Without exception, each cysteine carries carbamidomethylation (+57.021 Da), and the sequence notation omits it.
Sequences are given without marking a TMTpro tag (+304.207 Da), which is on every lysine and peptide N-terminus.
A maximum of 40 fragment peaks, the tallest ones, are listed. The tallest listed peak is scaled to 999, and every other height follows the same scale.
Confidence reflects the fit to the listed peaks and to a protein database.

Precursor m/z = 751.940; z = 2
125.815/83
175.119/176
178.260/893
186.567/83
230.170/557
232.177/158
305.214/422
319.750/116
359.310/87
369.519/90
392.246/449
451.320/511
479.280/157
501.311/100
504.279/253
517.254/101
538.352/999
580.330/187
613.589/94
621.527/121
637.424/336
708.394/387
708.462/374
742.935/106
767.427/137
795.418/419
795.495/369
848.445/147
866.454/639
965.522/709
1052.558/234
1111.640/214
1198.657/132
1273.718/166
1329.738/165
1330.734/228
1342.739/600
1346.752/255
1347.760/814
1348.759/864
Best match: SSTQSAVSK
Conf.: confident
Chemical formula: C51[13C]14H113N13[15N]4O22
Theoretical neutral mass: 1501.8597 Da
Share of listed intensity explained: 54%
Bond coverage: 8 of 8
Protein match: NADH dehydrogenase [ubiquinone] iron-sulfur protein 7, mitochondrial (Ndufs7, Q9DC70)
Protein's organism: Mus musculus
Neutral mass: 1501.865 Da
Specificity: one end was not made by the enzyme
Ions assigned:
125.815/83 [?]
175.119/176 [?]
178.260/893 [?]
186.567/83 [?]
230.170/557 [?]
232.177/158 [?]
305.214/422 [whole tag]
319.750/116 [?]
359.310/87 [?]
369.519/90 [?]
392.246/449 [b_1]
451.320/511 [y_1]
479.280/157 [b_2]
501.311/100 [?]
504.279/253 [y_7-NH3++]
517.254/101 [?]
538.352/999 [y_2]
580.330/187 [b_3]
613.589/94 [?]
621.527/121 [?]
637.424/336 [y_3]
708.394/387 [b_4]
708.462/374 [y_4]
742.935/106 [precursor-H2O++]
767.427/137 [a_5]
795.418/419 [b_5]
795.495/369 [y_5]
848.445/147 [b_6-H2O]
866.454/639 [b_6]
965.522/709 [b_7]
1052.558/234 [b_8]
1111.640/214 [y_8]
1198.657/132 [?]
1273.718/166 [?]
1329.738/165 [?]
1330.734/228 [?]
1342.739/600 [?]
1346.752/255 [?]
1347.760/814 [?]
1348.759/864 [?]

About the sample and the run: Species sampled: Mus musculus. Conditions of this sample: material: heart. Proteolysis: trypsin. Spectra were acquired by HCD fragmentation; the instrument was Orbitrap Fusion Lumos.